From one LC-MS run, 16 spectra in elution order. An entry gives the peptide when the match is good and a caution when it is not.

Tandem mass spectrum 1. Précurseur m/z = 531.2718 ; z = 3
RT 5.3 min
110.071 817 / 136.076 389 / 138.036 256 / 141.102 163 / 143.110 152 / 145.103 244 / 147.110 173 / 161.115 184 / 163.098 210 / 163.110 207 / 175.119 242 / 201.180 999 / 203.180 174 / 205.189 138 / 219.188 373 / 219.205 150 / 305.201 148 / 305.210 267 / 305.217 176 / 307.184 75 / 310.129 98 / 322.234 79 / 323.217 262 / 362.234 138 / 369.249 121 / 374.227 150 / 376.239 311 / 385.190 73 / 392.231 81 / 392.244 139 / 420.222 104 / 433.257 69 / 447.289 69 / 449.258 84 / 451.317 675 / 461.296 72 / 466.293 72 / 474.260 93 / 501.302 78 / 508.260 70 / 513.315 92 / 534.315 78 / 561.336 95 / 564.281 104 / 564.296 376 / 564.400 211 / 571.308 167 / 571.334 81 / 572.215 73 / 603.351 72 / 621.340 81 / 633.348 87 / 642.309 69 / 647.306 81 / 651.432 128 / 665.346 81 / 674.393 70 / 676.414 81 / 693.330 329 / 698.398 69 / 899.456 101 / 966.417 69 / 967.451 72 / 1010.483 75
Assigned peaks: 451.317 = y1+, 564.296 = b3+, 693.330 = b4+, 305.210 = whole tag, 564.400 = y2+, 392.244 = b1+, 651.432 = y3+
Peptide: [iTRAQ8plex]-SGDEM[Oxidation]TSLK[iTRAQ8plex]
Confidence in the match: almost certain, 99%
Explained intensity: 19% | Stretches of unproven order: G2-D3, M5-T6

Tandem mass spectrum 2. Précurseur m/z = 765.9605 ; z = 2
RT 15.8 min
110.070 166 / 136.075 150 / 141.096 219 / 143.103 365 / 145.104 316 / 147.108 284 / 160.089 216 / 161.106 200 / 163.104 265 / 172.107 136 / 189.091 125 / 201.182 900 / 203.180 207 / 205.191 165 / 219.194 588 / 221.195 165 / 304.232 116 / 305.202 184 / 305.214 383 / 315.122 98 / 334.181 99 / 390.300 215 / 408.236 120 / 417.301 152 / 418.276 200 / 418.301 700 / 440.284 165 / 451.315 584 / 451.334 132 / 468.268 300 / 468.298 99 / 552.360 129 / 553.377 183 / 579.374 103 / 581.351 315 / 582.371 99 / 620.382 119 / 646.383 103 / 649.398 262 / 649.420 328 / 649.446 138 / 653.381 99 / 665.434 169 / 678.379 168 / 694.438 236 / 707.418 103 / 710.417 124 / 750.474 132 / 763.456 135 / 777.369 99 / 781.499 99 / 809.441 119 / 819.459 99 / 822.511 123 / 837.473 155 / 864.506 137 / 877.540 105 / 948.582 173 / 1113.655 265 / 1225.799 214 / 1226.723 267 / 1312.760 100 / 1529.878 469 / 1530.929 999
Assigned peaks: 1530.929 = precursor+, 418.301 = b1+, 451.315 = y1+, 305.214 = whole tag, 649.420 = y3+, 581.351 = b2+, 1113.655 = y7+, 694.438 = b3+, 390.300 = a1+, 136.075 = immonium Y, 864.506 = b5-H2O+, 763.456 = b4-H2O+, 750.474 = y4+, 552.360 = y2+
Peptide: [iTRAQ8plex]-IYLSTPTK[iTRAQ8plex]
Confidence in the match: almost certain, 99%
Explained intensity: 33% | Stretches of unproven order: none

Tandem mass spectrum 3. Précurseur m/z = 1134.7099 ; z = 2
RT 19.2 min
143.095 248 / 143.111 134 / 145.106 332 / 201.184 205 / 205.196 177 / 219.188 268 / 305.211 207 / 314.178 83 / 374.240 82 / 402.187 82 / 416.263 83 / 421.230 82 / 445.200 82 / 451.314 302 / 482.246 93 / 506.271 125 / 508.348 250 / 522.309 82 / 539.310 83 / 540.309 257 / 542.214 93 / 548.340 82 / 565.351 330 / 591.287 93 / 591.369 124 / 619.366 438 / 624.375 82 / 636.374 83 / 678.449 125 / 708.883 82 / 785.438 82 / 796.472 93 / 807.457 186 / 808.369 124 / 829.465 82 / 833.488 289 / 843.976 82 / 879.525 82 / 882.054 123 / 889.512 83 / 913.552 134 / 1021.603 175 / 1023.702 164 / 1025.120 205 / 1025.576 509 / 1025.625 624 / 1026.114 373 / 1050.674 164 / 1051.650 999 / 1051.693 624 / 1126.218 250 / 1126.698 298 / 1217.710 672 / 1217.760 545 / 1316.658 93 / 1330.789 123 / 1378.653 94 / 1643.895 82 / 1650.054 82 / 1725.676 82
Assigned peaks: 1051.693 = b4+, 1217.760 = y9+, 619.366 = b3+, 565.351 = y3+, 451.314 = y1+, 508.348 = y2+, 305.211 = whole tag, 1021.603 = y7+, 678.449 = y4+, 591.369 = a3+, 882.054 = y11++, 548.340 = y3-NH3+, 1650.054 = y10+
Peptide: [iTRAQ8plex]-SNLK[iTRAQ8plex]PVTLELGGK[iTRAQ8plex]
Confidence in the match: almost certain, 99%
Explained intensity: 28% | Stretches of unproven order: S1-N2, P5-V6, T7-E9

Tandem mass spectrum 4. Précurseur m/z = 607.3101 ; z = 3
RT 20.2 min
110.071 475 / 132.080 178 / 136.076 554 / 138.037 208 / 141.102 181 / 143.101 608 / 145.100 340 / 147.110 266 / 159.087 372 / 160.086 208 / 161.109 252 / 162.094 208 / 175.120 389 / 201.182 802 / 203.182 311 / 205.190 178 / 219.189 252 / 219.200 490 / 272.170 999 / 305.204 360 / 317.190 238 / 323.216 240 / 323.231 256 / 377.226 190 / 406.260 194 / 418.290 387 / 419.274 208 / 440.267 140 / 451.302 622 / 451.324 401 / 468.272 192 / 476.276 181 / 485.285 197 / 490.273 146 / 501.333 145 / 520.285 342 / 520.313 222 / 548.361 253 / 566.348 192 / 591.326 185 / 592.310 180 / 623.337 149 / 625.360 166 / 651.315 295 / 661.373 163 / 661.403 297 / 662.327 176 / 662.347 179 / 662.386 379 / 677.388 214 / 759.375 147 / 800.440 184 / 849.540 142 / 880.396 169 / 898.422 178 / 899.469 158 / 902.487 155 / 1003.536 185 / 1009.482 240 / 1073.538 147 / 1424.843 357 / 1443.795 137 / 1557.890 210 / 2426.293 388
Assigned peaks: 272.170 = y2+, 175.120 = y1+, 520.313 = b2+, 406.260 = b1+, 902.487 = b6+, 623.337 = a3+
Peptide: [iTRAQ8plex]-TNMPPGPFISSDPR
Confidence in the match: highly likely, 90%
Explained intensity: 12% | Stretches of unproven order: M3-G6, P7-D12

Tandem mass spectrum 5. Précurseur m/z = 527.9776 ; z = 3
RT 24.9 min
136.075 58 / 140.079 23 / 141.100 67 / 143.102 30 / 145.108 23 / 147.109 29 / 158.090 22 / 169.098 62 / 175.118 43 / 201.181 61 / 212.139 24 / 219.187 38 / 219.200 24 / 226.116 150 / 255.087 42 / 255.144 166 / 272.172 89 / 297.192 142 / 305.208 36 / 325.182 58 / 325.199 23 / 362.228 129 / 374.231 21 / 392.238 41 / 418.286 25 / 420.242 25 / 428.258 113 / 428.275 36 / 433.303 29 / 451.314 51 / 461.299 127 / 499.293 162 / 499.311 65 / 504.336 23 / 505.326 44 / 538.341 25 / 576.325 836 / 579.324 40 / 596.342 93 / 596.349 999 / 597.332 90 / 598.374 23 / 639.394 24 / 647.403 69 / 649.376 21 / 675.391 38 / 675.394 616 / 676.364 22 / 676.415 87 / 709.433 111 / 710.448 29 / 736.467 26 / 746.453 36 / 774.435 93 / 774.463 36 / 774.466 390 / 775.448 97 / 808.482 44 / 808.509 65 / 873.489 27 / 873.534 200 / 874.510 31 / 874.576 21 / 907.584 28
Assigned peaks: 596.349 = y6+, 576.325 = b3+, 675.394 = b4+, 774.466 = b5+, 873.534 = b6+, 255.144 = y2-NH3+, 499.293 = y5+, 226.116 = internal PAG, 362.228 = b1+, 461.299 = b2+, 428.258 = y4+, 709.433 = y7+, 272.172 = y2+, 647.403 = a4+, 141.100 = internal PA-CO, 808.509 = y8+, 169.098 = internal PA, 175.118 = y1+, 579.324 = y6-NH3+, 433.303 = a2+, 907.584 = y9+, 158.090 = y1-NH3+
Peptide: [iTRAQ8plex]-GVDVVVIPAGVPR
Confidence in the match: almost certain, 99%
Explained intensity: 71% | Stretches of unproven order: G10-V11

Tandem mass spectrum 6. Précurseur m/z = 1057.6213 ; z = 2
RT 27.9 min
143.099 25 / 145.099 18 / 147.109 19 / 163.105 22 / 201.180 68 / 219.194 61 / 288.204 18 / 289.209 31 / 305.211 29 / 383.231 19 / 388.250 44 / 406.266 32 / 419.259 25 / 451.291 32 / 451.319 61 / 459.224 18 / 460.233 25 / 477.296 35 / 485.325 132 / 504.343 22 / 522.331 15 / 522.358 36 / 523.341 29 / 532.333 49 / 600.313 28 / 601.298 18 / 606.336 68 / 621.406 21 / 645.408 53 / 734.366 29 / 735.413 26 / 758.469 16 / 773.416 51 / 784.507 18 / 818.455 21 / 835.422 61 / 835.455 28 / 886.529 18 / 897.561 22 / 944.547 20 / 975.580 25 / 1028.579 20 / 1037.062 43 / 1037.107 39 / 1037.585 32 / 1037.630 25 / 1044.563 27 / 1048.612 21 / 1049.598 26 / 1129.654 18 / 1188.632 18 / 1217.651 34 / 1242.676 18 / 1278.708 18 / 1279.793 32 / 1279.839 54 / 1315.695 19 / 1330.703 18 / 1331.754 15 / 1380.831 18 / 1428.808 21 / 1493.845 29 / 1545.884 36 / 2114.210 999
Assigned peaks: 606.336 = b3+, 451.319 = y1+, 522.358 = y2+, 477.296 = b2+, 1217.651 = b9+, 1279.793 = y9+, 406.266 = b1+, 1493.845 = b11+, 305.211 = whole tag, 835.455 = b5+, 897.561 = y5+, 504.343 = y2-H2O+, 1048.612 = precursor-H2O++, 1380.831 = y10+
Peptide: [iTRAQ8plex]-TAEQTPLTALYVAK[iTRAQ8plex]
Confidence in the match: highly likely, 90%
Explained intensity: 16% | Organism: Arachis hypogaea | Stretches of unproven order: P6-A9, L10-Y11

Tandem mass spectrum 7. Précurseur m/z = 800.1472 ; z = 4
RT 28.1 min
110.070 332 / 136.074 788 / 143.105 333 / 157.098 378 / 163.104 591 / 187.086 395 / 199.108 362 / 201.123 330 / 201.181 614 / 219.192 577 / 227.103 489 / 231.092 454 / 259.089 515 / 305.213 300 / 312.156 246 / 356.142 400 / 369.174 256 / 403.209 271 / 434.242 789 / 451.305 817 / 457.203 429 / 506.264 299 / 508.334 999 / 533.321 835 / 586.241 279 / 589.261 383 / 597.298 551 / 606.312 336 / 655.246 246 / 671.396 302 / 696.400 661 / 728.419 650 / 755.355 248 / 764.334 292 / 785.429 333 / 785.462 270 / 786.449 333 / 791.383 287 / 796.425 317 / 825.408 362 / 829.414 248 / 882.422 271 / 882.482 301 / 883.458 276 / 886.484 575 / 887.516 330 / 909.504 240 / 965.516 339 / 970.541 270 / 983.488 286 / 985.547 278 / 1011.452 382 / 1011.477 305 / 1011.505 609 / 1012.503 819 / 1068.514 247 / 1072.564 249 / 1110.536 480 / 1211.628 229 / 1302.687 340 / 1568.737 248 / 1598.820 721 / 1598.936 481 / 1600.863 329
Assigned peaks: 508.334 = y2+, 533.321 = b2+, 136.074 = immonium Y, 696.400 = b3+, 728.419 = y4+, 1011.505 = b6+, 886.484 = y6+, 1110.536 = b7+, 356.142 = internal PEE, 1302.687 = y10+, 785.429 = y5+, 671.396 = y3+, 305.213 = whole tag, 983.488 = a6+, 985.547 = y7+, 829.414 = y13++, 1211.628 = b8+
Peptide: [iTRAQ8plex]-EVYEGEVTELSPEETESVTGGYGK[iTRAQ8plex]
Confidence in the match: highly likely, 90%
Explained intensity: 31% | Stretches of unproven order: E1-V2, E4-E6, E9-S11, P12-E14, T15-S17, G23-K24

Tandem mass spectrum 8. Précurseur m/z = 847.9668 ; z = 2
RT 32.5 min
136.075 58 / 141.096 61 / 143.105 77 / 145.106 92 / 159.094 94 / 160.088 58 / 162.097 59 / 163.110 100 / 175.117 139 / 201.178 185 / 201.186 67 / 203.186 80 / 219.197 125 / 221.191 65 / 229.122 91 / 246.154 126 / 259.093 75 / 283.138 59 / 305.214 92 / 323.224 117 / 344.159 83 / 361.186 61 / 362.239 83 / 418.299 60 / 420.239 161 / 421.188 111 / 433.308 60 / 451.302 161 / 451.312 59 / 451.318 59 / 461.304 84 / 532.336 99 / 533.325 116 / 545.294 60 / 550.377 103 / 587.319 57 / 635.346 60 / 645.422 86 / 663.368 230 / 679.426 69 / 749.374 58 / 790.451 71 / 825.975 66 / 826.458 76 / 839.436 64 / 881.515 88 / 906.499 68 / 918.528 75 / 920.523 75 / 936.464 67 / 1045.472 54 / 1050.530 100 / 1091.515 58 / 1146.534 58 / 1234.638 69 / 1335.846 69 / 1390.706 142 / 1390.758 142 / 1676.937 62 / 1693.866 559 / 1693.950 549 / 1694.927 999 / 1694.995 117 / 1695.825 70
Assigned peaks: 1694.927 = precursor+, 175.117 = y1+, 246.154 = y2+, 1050.530 = y9+, 532.336 = b3+, 305.214 = whole tag, 645.422 = b4+, 461.304 = b2+, 344.159 = y3-NH3+, 362.239 = b1+, 1234.638 = y11+, 936.464 = y8+, 361.186 = y3+, 433.308 = a2+
Peptide: [iTRAQ8plex]-GVAINFVTLDDAR
Confidence in the match: highly likely, 90%
Explained intensity: 29% | Stretches of unproven order: F6-D10

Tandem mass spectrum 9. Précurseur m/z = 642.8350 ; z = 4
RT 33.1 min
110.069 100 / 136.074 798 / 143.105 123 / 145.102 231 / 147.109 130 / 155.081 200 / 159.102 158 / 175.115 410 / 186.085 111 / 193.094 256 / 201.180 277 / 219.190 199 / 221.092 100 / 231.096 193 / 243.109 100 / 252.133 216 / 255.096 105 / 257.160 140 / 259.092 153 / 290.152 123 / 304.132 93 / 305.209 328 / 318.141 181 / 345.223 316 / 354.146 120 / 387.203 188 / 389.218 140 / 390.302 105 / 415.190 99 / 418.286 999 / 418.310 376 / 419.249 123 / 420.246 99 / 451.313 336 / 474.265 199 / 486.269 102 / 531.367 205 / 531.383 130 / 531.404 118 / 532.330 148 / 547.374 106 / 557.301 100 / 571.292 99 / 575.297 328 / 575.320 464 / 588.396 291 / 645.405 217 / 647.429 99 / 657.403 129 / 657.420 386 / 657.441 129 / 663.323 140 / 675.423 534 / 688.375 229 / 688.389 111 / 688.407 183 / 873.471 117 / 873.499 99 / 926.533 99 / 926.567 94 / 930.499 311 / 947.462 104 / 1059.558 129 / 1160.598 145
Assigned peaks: 136.074 = immonium Y, 675.423 = b4+, 575.320 = y5+, 657.420 = b4-H2O+, 345.223 = y3+, 930.499 = y9+, 588.396 = b3+, 252.133 = internal PPG, 474.265 = y4+, 688.407 = y6+, 1160.598 = y11+, 257.160 = y2-NH3+, 531.383 = b2+, 1059.558 = y10+, 873.471 = y8+, 390.302 = a1+, 947.462 = y18++, 557.301 = y5-H2O+, 243.109 = internal GGQ, 926.567 = b7+
Peptide: [iTRAQ8plex]-LIGSPPGYVGYTEGGQLTEAVR
Confidence in the match: almost certain, 99%
Explained intensity: 37% | Stretches of unproven order: L1-I2, P5-G7, Y8-Y11, G15-Q16, A20-R22

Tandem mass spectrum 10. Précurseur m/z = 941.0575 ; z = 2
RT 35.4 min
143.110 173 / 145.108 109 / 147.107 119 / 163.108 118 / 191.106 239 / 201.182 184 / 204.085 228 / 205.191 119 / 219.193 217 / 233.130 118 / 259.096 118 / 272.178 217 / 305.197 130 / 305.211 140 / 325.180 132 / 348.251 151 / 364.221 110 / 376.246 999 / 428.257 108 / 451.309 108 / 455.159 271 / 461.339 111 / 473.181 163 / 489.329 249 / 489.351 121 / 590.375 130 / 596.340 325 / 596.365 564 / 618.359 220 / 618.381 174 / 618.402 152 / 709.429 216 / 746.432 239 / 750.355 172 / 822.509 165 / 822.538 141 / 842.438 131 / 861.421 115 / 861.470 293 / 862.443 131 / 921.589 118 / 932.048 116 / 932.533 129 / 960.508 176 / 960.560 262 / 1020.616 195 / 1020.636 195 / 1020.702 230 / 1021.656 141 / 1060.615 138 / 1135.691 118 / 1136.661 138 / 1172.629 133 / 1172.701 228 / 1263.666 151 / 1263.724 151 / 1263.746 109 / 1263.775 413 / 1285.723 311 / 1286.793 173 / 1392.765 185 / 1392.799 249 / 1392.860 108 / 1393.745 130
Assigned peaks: 376.246 = b1+, 596.340 = y6+, 861.470 = b6+, 489.329 = b2+, 1392.799 = y14+, 746.432 = b5+, 1172.701 = b9+, 709.429 = y7+, 618.381 = b3+, 822.509 = y8+, 348.251 = a1+, 305.211 = whole tag, 590.375 = a3+, 932.533 = precursor-NH3++, 921.589 = y9+, 1135.691 = y11+, 932.048 = precursor-H2O++, 461.339 = a2+, 1263.746 = y13+, 428.257 = y4+
Peptide: [iTRAQ8plex]-ALEGADVVIIPAGVPR
Confidence in the match: almost certain, 99%
Explained intensity: 36% | Stretches of unproven order: G4-A5, P11-A12, G13-R16

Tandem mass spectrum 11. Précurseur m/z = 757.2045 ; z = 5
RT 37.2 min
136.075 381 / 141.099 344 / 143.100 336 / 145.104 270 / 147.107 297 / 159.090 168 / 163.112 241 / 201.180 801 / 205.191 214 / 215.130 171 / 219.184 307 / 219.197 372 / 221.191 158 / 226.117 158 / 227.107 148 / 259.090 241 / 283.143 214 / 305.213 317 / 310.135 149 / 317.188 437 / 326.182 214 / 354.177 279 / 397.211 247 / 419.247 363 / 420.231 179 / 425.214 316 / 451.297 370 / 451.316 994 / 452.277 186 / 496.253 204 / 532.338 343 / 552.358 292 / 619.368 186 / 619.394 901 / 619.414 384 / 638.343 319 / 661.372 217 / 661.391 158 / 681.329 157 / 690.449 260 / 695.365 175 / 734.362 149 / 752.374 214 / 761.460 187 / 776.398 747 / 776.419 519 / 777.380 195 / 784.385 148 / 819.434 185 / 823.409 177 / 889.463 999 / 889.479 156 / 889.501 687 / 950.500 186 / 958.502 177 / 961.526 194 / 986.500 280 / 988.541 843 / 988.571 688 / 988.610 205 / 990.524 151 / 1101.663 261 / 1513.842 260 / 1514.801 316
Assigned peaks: 451.316 = y1+, 988.571 = b6+, 889.501 = b5+, 776.419 = b4+, 619.414 = y3+, 532.338 = b2+, 305.213 = whole tag, 1101.663 = b7+, 690.449 = y4+, 283.143 = internal PAGG, 661.391 = b3+
Peptide: [iTRAQ8plex]-NIEDLVLNAGSGGGGAVAVAAPAGGAAAGGAAEAAPAK[iTRAQ8plex]
Confidence in the match: about even, 60%
Not ruled out: another sequence or form (about even, 40%)

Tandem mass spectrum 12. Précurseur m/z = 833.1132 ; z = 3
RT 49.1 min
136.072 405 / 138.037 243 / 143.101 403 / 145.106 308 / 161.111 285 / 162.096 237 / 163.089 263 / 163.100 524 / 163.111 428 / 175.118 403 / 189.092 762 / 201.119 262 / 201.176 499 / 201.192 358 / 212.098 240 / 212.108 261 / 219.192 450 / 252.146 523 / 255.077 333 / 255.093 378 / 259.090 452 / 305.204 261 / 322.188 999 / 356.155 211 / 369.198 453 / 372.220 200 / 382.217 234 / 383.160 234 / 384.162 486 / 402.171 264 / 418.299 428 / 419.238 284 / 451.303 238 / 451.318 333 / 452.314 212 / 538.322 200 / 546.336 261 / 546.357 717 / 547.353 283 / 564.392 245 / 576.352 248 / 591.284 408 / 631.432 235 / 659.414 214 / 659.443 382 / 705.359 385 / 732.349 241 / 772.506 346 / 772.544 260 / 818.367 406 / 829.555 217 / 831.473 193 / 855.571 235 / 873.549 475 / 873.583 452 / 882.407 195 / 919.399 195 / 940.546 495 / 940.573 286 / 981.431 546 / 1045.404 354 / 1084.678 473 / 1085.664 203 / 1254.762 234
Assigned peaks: 322.188 = y2+, 546.357 = b2+, 1084.678 = b7+, 873.583 = b5+, 418.299 = b1+, 591.284 = y5+, 175.118 = y1+, 659.443 = b3+, 855.571 = b5-H2O+, 631.432 = a3+, 1254.762 = b9+
Peptide: [iTRAQ8plex]-IQLLTPNIGVVYSGM[Oxidation]GPDFR
Confidence in the match: highly likely, 90%
Explained intensity: 22% | Stretches of unproven order: L4-T5, P6-N7, I8-G9, V10-M15, G16-D18

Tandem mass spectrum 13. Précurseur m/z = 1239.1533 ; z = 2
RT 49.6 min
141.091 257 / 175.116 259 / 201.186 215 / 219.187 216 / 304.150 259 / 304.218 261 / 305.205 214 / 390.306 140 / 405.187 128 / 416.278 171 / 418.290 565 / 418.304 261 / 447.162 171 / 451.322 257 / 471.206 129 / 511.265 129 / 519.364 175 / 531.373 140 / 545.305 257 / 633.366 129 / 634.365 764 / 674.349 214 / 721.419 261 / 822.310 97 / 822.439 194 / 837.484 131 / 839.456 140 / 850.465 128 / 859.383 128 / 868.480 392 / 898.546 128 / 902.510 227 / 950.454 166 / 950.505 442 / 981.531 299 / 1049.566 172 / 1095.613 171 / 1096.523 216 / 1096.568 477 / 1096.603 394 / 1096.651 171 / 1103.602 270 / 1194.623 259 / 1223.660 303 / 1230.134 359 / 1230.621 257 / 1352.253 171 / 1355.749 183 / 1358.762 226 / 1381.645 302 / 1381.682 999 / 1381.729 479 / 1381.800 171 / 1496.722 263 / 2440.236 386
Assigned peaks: 1381.682 = y12+, 634.365 = b3+, 418.290 = b1+, 1096.568 = b7+, 950.505 = y7+, 868.480 = b5+, 1230.134 = precursor-H2O++, 1496.722 = y13+, 175.116 = y1+, 545.305 = y4+, 1230.621 = precursor-NH3++, 674.349 = y5+, 1049.566 = y8+, 390.306 = a1+, 850.465 = b5-H2O+
Peptide: [iTRAQ8plex]-LTDSFLDGTSSVYLEELQR
Confidence in the match: almost certain, 99%
Explained intensity: 40% | Organism: Arachis hypogaea | Stretches of unproven order: T2-D3, S4-F5, G8-S11, Y13-L14, E16-Q18

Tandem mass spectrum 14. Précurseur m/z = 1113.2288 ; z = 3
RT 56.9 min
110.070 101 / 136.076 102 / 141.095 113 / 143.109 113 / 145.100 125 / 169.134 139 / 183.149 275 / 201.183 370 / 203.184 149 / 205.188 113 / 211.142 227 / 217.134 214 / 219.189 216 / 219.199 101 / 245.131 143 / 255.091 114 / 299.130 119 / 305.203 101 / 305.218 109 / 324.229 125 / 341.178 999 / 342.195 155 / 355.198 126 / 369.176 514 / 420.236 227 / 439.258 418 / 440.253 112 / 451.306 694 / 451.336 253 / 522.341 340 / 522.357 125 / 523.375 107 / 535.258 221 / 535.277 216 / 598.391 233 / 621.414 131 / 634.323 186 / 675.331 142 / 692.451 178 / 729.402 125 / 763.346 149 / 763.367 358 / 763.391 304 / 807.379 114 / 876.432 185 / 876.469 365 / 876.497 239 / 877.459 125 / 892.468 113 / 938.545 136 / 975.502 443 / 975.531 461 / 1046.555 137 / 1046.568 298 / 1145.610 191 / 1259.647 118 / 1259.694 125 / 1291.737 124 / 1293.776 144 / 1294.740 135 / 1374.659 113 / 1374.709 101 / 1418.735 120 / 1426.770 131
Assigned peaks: 975.531 = b6+, 876.469 = b5+, 763.367 = b4+, 1046.568 = b7+, 598.391 = y2+, 420.236 = b1+, 535.258 = b2+, 634.323 = b3+, 1259.694 = b9+, 136.076 = immonium Y, 1374.709 = b10+
Peptide: [iTRAQ8plex]-DDVELVAVNDPFISTDYM[Oxidation]TYMFK[iTRAQ8plex]
Confidence in the match: about even, 55%
Not ruled out: [iTRAQ8plex]-DDVELVAVNDPFISTDYMTYM[Oxidation]FK[iTRAQ8plex] (less likely, 35%)
These differ only in where the modification sits.

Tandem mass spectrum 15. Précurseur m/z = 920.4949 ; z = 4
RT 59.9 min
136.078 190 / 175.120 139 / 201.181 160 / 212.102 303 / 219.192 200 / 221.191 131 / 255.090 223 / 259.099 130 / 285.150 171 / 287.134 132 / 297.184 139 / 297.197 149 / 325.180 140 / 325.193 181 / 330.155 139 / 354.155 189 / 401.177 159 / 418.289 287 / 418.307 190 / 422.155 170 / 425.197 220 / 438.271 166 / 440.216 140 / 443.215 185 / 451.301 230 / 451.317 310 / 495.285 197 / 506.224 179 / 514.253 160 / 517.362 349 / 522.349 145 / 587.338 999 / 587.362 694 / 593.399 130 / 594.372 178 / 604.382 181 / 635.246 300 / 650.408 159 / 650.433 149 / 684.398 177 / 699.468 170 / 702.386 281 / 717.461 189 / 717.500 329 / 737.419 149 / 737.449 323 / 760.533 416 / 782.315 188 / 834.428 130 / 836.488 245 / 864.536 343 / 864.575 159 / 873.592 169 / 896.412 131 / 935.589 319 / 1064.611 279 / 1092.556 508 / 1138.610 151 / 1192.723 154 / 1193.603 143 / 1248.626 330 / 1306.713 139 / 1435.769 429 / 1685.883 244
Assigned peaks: 587.362 = y5+, 1092.556 = y10+, 1435.769 = b10+, 517.362 = b2+, 864.536 = b5+, 1248.626 = y12+, 935.589 = b6+, 212.102 = internal PGG, 418.289 = b1+, 702.386 = y6+, 1064.611 = b7+, 1685.883 = y17+, 699.468 = b4-H2O+, 438.271 = internal PGGLI, 175.120 = y1+, 1306.713 = b9+, 834.428 = y17-H2O++
Peptide: [iTRAQ8plex]-IVSLFAEQNELQFAVPGGLIGVGTTMDPTLTR
Confidence in the match: highly likely, 90%
Explained intensity: 35% | Organism: Arachis hypogaea | Stretches of unproven order: S3-F5, Q8-N9, L11-V15, P16-I20, G21-V22, G23-M26, P28-T31

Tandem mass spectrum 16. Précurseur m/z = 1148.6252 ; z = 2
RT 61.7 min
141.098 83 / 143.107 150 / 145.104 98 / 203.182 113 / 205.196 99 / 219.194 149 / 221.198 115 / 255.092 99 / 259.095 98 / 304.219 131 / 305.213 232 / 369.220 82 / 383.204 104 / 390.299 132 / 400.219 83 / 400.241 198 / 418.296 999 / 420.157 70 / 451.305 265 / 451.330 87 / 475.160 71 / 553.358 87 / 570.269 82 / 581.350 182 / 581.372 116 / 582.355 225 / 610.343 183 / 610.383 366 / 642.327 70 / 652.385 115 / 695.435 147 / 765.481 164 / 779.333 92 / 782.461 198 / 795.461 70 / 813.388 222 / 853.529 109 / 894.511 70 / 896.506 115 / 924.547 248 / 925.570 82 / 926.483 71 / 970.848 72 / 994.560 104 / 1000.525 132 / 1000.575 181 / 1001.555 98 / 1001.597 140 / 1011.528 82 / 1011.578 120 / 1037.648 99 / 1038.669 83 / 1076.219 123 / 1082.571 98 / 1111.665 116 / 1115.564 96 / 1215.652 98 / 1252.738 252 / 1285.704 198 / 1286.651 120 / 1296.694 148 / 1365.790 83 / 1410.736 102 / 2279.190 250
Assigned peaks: 418.296 = b1+, 305.213 = whole tag, 1285.704 = y11+, 581.350 = b2+, 1000.575 = y8+, 765.481 = b4+, 1296.694 = b9+, 390.299 = a1+, 652.385 = b3+, 896.506 = b5+, 383.204 = y3-NH3+, 1410.736 = b10+, 1082.571 = b7+, 1115.564 = y9+, 553.358 = a2+
Peptide: [iTRAQ8plex]-IYALMDAVDNYIPIPQR
Confidence in the match: almost certain, 99%
Explained intensity: 32% | Stretches of unproven order: Y11-R17

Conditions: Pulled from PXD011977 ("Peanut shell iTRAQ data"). Sample: Arachis hypogaea. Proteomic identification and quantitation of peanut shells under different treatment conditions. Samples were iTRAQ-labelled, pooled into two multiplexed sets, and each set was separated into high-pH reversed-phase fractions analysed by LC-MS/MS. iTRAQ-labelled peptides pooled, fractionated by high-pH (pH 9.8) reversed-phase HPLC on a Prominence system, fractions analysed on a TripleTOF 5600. Protease used: trypsin. Instrument: TripleTOF 5600.